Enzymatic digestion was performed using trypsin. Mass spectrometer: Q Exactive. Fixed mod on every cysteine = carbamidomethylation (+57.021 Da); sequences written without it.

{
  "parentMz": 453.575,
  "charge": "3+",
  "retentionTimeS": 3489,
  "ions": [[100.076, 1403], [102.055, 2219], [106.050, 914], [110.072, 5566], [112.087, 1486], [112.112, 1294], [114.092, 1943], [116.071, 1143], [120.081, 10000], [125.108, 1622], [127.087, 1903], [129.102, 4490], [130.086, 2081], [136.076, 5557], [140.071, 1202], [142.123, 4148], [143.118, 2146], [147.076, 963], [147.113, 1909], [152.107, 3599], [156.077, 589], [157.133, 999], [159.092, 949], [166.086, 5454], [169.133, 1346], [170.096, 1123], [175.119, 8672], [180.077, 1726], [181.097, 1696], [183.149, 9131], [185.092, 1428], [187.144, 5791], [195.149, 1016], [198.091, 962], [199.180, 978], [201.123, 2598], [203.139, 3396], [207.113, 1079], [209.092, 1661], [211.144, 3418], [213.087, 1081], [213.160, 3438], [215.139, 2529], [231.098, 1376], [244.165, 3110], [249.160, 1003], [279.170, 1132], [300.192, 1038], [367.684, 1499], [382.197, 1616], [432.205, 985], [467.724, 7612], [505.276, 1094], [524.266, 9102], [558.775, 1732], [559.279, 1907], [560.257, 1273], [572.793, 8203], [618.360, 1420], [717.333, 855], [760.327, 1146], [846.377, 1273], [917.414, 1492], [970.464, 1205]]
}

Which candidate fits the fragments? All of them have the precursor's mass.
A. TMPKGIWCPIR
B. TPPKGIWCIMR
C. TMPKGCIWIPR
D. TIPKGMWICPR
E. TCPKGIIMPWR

D, that is, TIPKGMWICPR.

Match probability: 95%
Peaks accounted for: 175.119 y1 | 432.205 y3 | 524.266 y8^2 | 572.793 y9^2 | 382.197 y9^3 | 215.139 b2 | 249.160 b5^2 | 187.144 a2 | 112.087 imm. R-NH3 | 159.092 imm. W